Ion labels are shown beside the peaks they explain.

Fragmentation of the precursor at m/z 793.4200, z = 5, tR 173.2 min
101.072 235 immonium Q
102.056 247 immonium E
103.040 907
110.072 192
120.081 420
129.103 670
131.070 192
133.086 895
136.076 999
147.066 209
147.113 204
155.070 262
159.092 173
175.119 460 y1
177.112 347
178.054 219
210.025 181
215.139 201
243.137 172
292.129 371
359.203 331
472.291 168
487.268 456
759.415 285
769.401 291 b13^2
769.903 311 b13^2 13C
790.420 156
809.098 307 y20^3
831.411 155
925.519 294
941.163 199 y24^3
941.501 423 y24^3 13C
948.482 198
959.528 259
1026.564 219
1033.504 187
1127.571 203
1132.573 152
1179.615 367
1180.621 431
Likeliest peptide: RRQEQIQAMPLADSQAVREQLRQEQALLEEIER picked at isotope +1
Confidence: 0.60
Other contenders: -
Precursor neutral mass: 3962.064 Da (M+1 peak)

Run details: Taxonomy: Homo sapiens. Conditions of this sample: material: peripheral blood mononuclear cells; treatment: untreated control; extract: nuclear proteins; method: Q Exactive LC-MS/MS. Protease for the digest: trypsin. Fragmentation mode: HCD.